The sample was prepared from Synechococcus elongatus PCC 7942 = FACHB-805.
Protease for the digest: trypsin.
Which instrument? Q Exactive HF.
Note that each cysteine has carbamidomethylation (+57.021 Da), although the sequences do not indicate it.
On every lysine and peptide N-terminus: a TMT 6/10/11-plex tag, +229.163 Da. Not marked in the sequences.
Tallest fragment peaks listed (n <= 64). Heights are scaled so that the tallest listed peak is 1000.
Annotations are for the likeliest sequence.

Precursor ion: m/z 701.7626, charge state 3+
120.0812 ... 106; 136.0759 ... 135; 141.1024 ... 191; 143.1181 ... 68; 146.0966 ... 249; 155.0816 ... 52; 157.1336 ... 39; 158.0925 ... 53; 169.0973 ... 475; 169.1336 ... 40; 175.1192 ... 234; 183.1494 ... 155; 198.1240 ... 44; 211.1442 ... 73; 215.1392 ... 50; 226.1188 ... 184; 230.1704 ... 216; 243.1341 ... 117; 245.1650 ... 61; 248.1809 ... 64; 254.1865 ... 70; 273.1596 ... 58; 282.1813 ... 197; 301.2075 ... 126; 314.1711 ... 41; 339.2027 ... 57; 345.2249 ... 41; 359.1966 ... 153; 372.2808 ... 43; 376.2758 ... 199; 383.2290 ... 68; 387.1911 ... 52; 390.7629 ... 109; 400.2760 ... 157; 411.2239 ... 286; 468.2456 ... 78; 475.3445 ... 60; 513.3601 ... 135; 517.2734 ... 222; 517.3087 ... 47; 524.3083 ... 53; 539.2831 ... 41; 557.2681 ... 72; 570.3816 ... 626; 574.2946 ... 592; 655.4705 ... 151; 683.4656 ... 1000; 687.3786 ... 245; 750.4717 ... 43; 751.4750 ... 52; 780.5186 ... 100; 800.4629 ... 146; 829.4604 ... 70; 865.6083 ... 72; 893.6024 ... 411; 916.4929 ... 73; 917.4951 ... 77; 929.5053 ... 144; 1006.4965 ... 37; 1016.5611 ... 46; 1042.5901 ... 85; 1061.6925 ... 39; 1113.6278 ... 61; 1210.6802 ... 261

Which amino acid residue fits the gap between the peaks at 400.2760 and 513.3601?
For a gap of 113.0841, the match is leucine or isoleucine (L/I), with residue mass 113.0841.

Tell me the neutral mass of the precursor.
The expression (m/z − 1.00728) × 3 evaluates to 2102.266 Da.

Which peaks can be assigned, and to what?
683.4656,b(5)
570.3816,b(4)
574.2946,y(6)
169.0973,internal PA
893.6024,b(7)
411.2239,internal PAIE
1210.6802,y(12)
687.3786,y(7)
175.1192,y(1)
517.2734,y(5)
230.1704,intact tag
282.1813,internal IPA
141.1024,internal PA-28
400.2760,b(2)
183.1494,internal LP-28
655.4705,a(5)
800.4629,y(8)
929.5053,y(9)
513.3601,b(3)
301.2075,b(1)
243.1341,internal IE
780.5186,b(6)
1042.5901,y(10)
211.1442,internal LP
557.2681,y(6)-17
865.6083,a(7)
1113.6278,y(11)
158.0925,y(1)-17
524.3083,internal PAIEL
155.0816,internal GP
215.1392,internal IE-28
372.2808,a(2)
314.1711,internal AIE
1061.6925,b(9)

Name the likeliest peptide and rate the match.
AVLGLPIPAIELLGPSASR
Conf.: 99%

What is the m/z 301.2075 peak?
The peak at m/z 301.2075 is b(1): the first residue (A), charge 1+.